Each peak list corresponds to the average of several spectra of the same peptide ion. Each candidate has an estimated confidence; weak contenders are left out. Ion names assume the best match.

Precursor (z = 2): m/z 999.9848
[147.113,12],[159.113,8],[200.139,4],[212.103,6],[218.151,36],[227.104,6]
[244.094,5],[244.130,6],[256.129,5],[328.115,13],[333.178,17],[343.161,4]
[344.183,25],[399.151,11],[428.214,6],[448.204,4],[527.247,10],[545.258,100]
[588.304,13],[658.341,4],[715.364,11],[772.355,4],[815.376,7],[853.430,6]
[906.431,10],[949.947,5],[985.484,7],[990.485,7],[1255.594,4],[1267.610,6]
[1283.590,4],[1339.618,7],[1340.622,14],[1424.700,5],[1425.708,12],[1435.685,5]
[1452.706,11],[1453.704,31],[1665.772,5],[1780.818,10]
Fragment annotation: 147.11 y1 | 159.11 a2 | 200.14 y2-18 | 218.15 y2 | 244.09 NE internal | 328.12 PDD internal | 333.18 y3 | 343.16 NEV internal | 399.15 PDDA internal | 448.20 y4 | 527.25 y5-18 | 545.26 y5 | 658.34 y6 | 715.36 y7
Interpretation: SVCISINEVVCHGIPDDAK [90%]
Mods: none
Formula: C84H139N23O29S2
Source protein: Methionine aminopeptidase (map, P0AE18)
Position in protein: 68-86
Residues the ladder does not order: S1-H12

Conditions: The sample material stems from Escherichia coli. Fragmentation | HCD.